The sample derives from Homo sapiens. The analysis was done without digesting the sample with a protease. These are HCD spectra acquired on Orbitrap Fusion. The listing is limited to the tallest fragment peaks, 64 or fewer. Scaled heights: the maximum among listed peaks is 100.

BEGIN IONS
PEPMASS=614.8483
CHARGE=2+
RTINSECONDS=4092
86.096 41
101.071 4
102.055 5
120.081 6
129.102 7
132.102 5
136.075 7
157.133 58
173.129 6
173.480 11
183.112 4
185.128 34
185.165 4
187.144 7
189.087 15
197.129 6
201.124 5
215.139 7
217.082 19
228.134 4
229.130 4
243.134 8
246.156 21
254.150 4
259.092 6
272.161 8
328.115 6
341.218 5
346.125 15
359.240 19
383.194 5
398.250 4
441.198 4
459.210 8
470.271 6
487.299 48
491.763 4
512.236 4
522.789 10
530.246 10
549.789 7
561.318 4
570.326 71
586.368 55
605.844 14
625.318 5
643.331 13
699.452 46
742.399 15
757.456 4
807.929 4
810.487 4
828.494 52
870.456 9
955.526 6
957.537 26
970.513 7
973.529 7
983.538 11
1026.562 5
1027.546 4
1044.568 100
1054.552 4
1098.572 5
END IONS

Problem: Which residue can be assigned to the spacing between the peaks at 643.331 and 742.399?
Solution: With a residue mass of 99.068, valine (V) matches the gap of 99.068.

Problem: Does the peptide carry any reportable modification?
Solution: Nope.

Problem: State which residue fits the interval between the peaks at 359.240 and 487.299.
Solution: Peak-to-peak difference 128.059; matches glutamine (Q), residue mass 128.059.

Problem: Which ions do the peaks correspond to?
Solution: 86.096 is imm(L/I); 101.071 is imm(Q); 102.055 is imm(E); 157.133 is a2+; 173.129 is internal-LS-CO; 183.112 is internal-LS-H2O; 185.128 is b2+; 189.087 is internal-SE-CO; 201.124 is internal-LS; 215.139 is internal-EL-CO; 217.082 is internal-SE; 228.134 is internal-VQ; 229.130 is y2-NH3+; 243.134 is internal-EL; 246.156 is y2+; 254.150 is b3-H2O+; 259.092 is internal-EE; 272.161 is b3+; 328.115 is internal-SEE-H2O; 341.218 is internal-LVQ; 346.125 is internal-SEE; 359.240 is y3+; 383.194 is b4-H2O+; 398.250 is internal-QLR; 459.210 is internal-LSEE; 470.271 is y4-NH3+; 487.299 is y4+; 512.236 is b5-H2O+; 522.789 is y9++; 530.246 is b5+; 561.318 is b10-H2O++; 570.326 is b10++; 586.368 is y5+; 605.844 is parent-H2O++; 625.318 is b6-H2O+; 643.331 is b6+; 699.452 is y6+; 742.399 is b7+; 810.487 is y7-H2O+; 828.494 is y7+; 870.456 is b8+; 957.537 is y8+; 983.538 is b9+; 1026.562 is y9-H2O+; 1027.546 is y9-NH3+; 1044.568 is y9+

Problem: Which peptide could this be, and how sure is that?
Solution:
1) ALSEELVQLRA (prob. 99%)

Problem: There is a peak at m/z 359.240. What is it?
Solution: Peak at m/z 359.240, assigned y3+: the last 3 residues (LRA), charge 1+.

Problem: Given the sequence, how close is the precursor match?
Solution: The theoretical value, m/z 614.8484, yields a relative error of -0.2 ppm.